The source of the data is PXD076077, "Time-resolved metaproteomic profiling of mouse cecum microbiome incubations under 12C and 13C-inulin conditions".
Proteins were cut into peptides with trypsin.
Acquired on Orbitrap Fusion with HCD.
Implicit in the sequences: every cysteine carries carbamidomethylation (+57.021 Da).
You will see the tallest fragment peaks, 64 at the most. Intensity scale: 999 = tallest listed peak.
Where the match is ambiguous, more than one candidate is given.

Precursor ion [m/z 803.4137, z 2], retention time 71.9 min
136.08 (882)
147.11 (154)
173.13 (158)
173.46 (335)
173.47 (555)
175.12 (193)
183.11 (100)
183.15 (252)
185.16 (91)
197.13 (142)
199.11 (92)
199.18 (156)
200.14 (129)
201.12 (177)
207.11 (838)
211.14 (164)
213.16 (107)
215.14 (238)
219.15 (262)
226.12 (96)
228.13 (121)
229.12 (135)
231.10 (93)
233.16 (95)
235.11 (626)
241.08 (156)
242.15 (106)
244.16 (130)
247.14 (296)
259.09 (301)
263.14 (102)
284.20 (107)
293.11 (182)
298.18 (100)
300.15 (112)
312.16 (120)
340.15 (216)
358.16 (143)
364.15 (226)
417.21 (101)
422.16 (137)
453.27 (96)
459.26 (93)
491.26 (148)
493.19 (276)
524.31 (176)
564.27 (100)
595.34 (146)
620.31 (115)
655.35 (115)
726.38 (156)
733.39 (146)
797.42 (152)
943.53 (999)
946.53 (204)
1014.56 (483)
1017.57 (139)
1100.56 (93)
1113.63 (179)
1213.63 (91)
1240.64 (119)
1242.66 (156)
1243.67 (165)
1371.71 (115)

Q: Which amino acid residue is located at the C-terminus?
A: The residue is lysine (K).

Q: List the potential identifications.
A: AYEEVAPILEAMAAK
Posterior probability: 99%

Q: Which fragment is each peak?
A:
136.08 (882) [imm(Y)]
147.11 (154) [y1]
173.13 (158) [?]
173.46 (335) [?]
173.47 (555) [?]
175.12 (193) [?]
183.11 (100) [?]
183.15 (252) [internal PI-CO]
185.16 (91) [?]
197.13 (142) [?]
199.11 (92) [?]
199.18 (156) [?]
200.14 (129) [y2-H2O]
201.12 (177) [y2-NH3]
207.11 (838) [a2]
211.14 (164) [internal PI]
213.16 (107) [?]
215.14 (238) [?]
219.15 (262) [?]
226.12 (96) [?]
228.13 (121) [?]
229.12 (135) [internal EV]
231.10 (93) [internal EE-CO]
233.16 (95) [?]
235.11 (626) [b2]
241.08 (156) [internal EE-H2O]
242.15 (106) [?]
244.16 (130) [?]
247.14 (296) [?]
259.09 (301) [internal EE]
263.14 (102) [?]
284.20 (107) [?]
293.11 (182) [internal YE]
298.18 (100) [?]
300.15 (112) [internal EVA]
312.16 (120) [?]
340.15 (216) [internal EEV-H2O]
358.16 (143) [internal EEV]
364.15 (226) [b3]
417.21 (101) [?]
422.16 (137) [internal YEE]
453.27 (96) [internal PILE]
459.26 (93) [?]
491.26 (148) [y5]
493.19 (276) [b4]
524.31 (176) [internal PILEA]
564.27 (100) [?]
595.34 (146) [?]
620.31 (115) [y6]
655.35 (115) [internal PILEAM]
726.38 (156) [?]
733.39 (146) [y7]
797.42 (152) [?]
943.53 (999) [y9]
946.53 (204) [?]
1014.56 (483) [y10]
1017.57 (139) [?]
1100.56 (93) [?]
1113.63 (179) [y11]
1213.63 (91) [?]
1240.64 (119) [?]
1242.66 (156) [y12]
1243.67 (165) [y12 M+1]
1371.71 (115) [y13]

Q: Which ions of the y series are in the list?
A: y1, y5, y6, y7, y9, y10, y11, y12 and y13.